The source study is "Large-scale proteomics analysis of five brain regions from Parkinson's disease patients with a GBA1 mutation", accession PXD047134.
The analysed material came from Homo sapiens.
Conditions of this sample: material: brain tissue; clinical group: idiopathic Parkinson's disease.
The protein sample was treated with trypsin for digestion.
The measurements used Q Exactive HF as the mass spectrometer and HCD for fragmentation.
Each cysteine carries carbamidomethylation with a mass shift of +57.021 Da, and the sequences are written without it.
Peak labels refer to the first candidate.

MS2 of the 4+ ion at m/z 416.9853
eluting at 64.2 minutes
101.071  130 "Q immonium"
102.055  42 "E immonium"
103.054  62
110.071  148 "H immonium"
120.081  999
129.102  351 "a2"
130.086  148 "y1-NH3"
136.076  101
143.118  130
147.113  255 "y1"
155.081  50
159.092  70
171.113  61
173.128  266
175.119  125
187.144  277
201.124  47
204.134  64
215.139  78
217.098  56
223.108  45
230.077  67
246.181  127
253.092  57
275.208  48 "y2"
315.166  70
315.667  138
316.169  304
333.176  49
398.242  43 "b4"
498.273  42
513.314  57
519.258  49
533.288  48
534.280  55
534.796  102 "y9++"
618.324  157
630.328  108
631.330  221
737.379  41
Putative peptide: VGLQAQPMHSELVKK
Confidence: 90%
Modified residues: none; Elemental formula: C73H125N21O21S; Theoretical neutral mass: 1663.9080 Da; Precursor mass error: +2.5 ppm; Matched intensity: 24%; Backbone bonds with an ion: 4 of 14; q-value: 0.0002; Precursor neutral mass: 1663.912 Da; Order not shown by the fragments: V1-Q4, A5-Q6, P7-V13